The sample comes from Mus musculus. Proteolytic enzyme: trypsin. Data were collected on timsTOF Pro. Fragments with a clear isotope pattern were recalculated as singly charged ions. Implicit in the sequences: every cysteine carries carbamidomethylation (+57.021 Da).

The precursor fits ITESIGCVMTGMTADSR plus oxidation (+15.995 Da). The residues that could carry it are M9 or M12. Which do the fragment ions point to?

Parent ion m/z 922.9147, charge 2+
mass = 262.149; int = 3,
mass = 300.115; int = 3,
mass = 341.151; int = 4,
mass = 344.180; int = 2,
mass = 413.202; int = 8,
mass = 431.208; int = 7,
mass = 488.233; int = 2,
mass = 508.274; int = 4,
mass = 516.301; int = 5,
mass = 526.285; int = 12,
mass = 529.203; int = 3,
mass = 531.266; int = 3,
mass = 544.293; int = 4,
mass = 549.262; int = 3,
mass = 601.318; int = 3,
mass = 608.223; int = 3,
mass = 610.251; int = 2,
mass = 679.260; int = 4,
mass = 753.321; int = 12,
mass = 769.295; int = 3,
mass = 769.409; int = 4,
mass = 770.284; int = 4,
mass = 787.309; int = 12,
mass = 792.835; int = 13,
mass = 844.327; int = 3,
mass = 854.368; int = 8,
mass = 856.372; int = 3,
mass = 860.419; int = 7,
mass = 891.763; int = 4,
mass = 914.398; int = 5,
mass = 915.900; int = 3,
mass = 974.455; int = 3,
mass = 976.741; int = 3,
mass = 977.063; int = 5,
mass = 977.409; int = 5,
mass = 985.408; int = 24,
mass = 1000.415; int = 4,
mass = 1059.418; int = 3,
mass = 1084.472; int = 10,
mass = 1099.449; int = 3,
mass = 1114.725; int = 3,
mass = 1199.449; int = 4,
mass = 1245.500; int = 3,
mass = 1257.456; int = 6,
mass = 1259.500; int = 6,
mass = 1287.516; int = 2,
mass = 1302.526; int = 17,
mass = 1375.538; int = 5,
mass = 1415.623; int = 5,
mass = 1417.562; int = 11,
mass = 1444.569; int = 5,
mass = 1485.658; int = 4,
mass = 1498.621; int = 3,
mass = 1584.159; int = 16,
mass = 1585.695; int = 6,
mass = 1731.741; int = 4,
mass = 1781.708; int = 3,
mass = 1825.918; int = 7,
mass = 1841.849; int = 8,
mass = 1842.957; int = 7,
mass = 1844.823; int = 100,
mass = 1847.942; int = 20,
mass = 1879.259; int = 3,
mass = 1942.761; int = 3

The site is M12, and the peptide is written ITESIGCVMTGM[Oxidation]TADSR. M12, not M9, is consistent with y(7) at 753.321 and y(8) at 854.368.

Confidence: 0.99
Peak labels:
262.149 y(2)
344.180 b(3)
413.202 b(4)-H2O
431.208 b(4)
516.301 a(5)
526.285 b(5)-H2O
544.293 b(5)
549.262 y(5)
601.318 b(6)
679.260 y(6)-NH3
753.321 y(7)
854.368 y(8)
860.419 b(8)
914.398 parent-NH3²⁺
985.408 y(9)
1084.472 y(10)
1731.741 y(16)
1844.823 parent